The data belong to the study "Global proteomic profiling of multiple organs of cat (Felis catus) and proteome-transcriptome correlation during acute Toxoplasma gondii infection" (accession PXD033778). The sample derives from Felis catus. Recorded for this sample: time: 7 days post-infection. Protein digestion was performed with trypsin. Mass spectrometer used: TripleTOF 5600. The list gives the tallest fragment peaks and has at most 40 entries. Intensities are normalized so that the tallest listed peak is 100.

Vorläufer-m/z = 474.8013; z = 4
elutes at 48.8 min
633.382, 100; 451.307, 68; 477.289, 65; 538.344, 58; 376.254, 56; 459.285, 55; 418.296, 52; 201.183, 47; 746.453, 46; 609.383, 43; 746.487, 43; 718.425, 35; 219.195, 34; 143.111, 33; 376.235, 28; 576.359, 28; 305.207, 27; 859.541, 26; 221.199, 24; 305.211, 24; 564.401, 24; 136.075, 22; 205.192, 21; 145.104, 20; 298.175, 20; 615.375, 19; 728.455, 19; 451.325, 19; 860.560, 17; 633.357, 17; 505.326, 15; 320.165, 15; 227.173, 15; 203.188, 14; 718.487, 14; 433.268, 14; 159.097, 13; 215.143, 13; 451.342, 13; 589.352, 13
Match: [+304.2054]-ATVGILITTIASK[+304.2054] 0.99
Formula: C72[13C]14H154N20[15N]2O24
Precursor mass error: -8.2 ppm
Share of listed intensity explained: 45%
Source protein: Importin N-terminal domain-containing protein (TNPO1, A0ABI7YDY2)
Location: 116-128
Taxon: Felis catus
Precursor neutral mass: 1895.176 Da
Residues the ladder does not order: I7-I10
Peaks accounted for: whole tag = 305.21; b1 = 376.25; y1 = 451.33; b2-18 = 459.29; b2 = 477.29; y2 = 538.34; b3 = 576.36; y3 = 609.38; b4-18 = 615.38; b4 = 633.38; b5-18 = 728.46; b5 = 746.45; b6 = 859.54